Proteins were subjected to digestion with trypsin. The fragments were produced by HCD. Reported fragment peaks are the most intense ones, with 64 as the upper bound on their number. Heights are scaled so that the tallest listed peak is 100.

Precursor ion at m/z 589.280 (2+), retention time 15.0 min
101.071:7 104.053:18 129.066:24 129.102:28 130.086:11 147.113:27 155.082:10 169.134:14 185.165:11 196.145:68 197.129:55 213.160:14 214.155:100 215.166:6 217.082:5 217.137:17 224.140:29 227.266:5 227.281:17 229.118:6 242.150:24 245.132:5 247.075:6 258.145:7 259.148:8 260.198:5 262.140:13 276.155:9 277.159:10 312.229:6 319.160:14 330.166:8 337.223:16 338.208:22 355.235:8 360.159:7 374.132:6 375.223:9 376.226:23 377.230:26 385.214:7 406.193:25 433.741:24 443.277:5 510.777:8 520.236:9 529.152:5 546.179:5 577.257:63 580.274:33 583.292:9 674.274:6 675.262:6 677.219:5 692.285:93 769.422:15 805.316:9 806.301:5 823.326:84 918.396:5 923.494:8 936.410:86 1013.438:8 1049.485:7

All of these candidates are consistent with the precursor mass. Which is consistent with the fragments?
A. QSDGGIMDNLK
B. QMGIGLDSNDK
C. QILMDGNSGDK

Candidate C, QILMDGNSGDK. Matches (b and y ions) = 3 for A, 3 for B and 12 for C.

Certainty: confident
Peaks accounted for: 147.113: y1 | 262.140: y2 | 319.160: y3 | 406.193: y4 | 520.236: y5 | 577.257: y6 | 692.285: y7 | 823.326: y8 | 936.410: y9 | 1049.485: y10 | 242.150: b2 | 355.235: b3 | 129.102: y1-H2O | 130.086: y1-NH3 | 674.274: y7-H2O | 675.262: y7-NH3 | 805.316: y8-H2O | 806.301: y8-NH3 | 918.396: y9-H2O | 224.140: b2-H2O | 337.223: b3-H2O | 338.208: b3-NH3 | 583.292: b5-H2O | 1013.438: b10-H2O | 101.071: a1 | 214.155: a2 | 580.274: precursor-H2O²⁺ | 217.137: internal LM-CO | 245.132: internal LM | 247.075: internal MD | 360.159: internal LMD | 374.132: internal DGNS | 104.053: M immonium